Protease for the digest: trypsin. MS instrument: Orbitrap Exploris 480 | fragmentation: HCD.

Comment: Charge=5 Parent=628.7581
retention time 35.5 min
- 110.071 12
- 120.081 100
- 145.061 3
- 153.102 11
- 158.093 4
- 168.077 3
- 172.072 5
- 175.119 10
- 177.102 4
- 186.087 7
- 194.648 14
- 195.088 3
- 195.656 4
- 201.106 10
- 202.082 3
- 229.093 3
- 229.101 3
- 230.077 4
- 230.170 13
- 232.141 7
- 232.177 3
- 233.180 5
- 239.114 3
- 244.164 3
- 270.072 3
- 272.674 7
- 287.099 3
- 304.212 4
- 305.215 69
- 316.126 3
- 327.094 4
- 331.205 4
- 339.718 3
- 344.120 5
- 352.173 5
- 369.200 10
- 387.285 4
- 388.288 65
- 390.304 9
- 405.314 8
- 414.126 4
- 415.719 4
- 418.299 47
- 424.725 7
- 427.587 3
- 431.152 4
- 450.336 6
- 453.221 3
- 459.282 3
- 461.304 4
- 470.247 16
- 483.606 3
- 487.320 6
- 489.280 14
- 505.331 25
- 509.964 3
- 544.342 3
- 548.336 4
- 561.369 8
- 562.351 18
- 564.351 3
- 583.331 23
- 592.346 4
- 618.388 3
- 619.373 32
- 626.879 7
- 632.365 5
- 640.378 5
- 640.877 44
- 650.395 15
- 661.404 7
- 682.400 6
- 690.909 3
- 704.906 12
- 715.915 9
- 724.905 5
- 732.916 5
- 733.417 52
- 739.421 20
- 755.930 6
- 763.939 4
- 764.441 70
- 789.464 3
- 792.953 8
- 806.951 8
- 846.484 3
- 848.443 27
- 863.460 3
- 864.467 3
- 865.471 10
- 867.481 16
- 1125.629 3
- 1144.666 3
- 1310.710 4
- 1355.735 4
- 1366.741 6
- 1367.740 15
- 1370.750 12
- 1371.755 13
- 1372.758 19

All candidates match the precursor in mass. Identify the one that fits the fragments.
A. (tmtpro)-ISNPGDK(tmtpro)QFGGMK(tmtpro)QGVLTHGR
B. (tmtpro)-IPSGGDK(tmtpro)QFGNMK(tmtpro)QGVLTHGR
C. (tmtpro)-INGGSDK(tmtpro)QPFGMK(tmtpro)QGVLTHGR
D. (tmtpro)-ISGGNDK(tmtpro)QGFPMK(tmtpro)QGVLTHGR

The peptide is (tmtpro)-ISGGNDK(tmtpro)QGFPMK(tmtpro)QGVLTHGR (D). b and y ions matched: 14 for A, 11 for B, 15 for C and 21 for D.

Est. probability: 0.99
Assignments: 110.071 imm. H, 120.081 imm. F, 145.061 SG internal, 158.093 y1-17, 172.072 GN internal, 175.119 y1, 186.087 QG internal, 195.088 HG internal, 201.106 PM-28 internal, 202.082 SGG internal, 229.093 GGN internal, 229.101 PM internal, 230.077 ND internal, 232.141 y2, 239.114 TH internal, 287.099 GND internal, 305.215 whole tag, 316.126 SGGN internal, 344.120 GGND internal, 352.173 y3-17, 369.200 y3, 390.304 a1, 418.299 b1, 453.221 y4-17, 470.247 y4, 487.320 b2-18, 505.331 b2, 509.964 y11^3, 544.342 b3-18, 548.336 DK(tmtpro) internal, 561.369 K(tmtpro)Q internal, 562.351 b3, 564.351 MK(tmtpro) internal, 583.331 y5, 618.388 K(tmtpro)QG internal, 619.373 b4, 632.365 b7-17^2, 640.877 b7^2, 650.395 y9^2, 661.404 PMK(tmtpro) internal, 682.400 y6, 704.906 b8^2, 715.915 y10^2, 724.905 b9-17^2, 733.417 b5, 739.421 y7, 755.930 y11-17^2, 764.441 y11^2, 789.464 PMK(tmtpro)Q internal, 806.951 b10^2, 846.484 PMK(tmtpro)QG internal, 848.443 b6, 867.481 y8